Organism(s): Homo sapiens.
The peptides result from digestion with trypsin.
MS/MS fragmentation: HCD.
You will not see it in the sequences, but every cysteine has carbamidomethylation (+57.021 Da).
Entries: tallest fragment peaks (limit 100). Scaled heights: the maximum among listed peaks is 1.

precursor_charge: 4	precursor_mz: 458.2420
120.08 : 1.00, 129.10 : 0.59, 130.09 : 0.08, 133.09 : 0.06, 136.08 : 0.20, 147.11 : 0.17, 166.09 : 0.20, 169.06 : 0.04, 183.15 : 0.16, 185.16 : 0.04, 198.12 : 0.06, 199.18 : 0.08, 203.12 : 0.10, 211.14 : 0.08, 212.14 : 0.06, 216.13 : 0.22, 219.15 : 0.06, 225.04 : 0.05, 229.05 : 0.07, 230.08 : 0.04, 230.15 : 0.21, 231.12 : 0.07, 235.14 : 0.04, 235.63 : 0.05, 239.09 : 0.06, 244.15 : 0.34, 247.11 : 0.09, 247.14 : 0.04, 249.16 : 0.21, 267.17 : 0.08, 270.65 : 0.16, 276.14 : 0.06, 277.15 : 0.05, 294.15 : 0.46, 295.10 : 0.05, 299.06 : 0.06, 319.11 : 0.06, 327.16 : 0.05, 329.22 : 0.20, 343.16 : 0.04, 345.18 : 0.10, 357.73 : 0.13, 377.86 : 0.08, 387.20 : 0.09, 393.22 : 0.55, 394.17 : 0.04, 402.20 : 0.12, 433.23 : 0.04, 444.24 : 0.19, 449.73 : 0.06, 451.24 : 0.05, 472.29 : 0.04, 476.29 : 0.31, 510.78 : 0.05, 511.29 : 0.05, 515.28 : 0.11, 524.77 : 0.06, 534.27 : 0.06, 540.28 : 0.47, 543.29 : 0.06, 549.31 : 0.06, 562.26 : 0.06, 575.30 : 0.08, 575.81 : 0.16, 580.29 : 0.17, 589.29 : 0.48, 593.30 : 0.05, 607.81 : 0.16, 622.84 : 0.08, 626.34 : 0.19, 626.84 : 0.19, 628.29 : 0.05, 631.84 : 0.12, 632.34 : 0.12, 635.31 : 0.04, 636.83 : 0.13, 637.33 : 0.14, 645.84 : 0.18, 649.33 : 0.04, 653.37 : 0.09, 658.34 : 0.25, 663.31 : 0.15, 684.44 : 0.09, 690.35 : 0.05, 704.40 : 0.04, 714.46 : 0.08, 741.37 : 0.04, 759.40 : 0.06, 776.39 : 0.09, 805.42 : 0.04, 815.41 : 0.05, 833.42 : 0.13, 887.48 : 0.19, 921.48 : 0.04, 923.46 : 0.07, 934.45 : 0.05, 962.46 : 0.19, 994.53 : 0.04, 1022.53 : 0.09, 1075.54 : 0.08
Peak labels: y1 +K at 147.11; y2 +M[Oxidation] at 294.15; y3 +V at 393.22; y4 +F at 540.28; y4^2+ at 270.65; y5 +L at 653.37; y8^2+ +RFE at 543.29; y9^2+ +E at 607.81; y10^2+ +T at 658.34; b2 +SK at 216.13; b3 +E at 345.18; b4 +G at 402.20; b5 +L at 515.28; b8^2+ +TER at 451.24; b9^2+ +F at 524.77; b10^2+ +E at 589.29; b11^2+ +L at 645.84; y1-18 at 129.10; y1-17 at 130.09; y2-64 at 230.15; y2-18 at 276.14; y3-64 at 329.22; y4-64 at 476.29; y9-64^2+ at 575.81; y10-64^2+ at 626.34; y10-18^2+ at 649.33; b2-18 at 198.12; b3-18 at 327.16; b10-18^2+ at 580.29; b11-18^2+ at 636.83; b14-18^2+ at 833.42; internal-FV-28 at 219.15; internal-VM[Oxidation] at 247.11; internal-FV at 247.14; internal-TER at 387.20; internal-TERF at 534.27; internal-ERFE at 562.26; immonium F at 120.08; y10-64^2+ iso1 at 626.84; b11-18^2+ iso1 at 637.33
Interpretation: SKEGLTERFELFVM[Oxidation]K 99%
PTMs: oxidation on M14
Chemical formula: C82H132N20O25S
Taxon: Homo sapiens
Neutral mass: 1828.939 Da
Order not fixed by the main ion series: S1-K2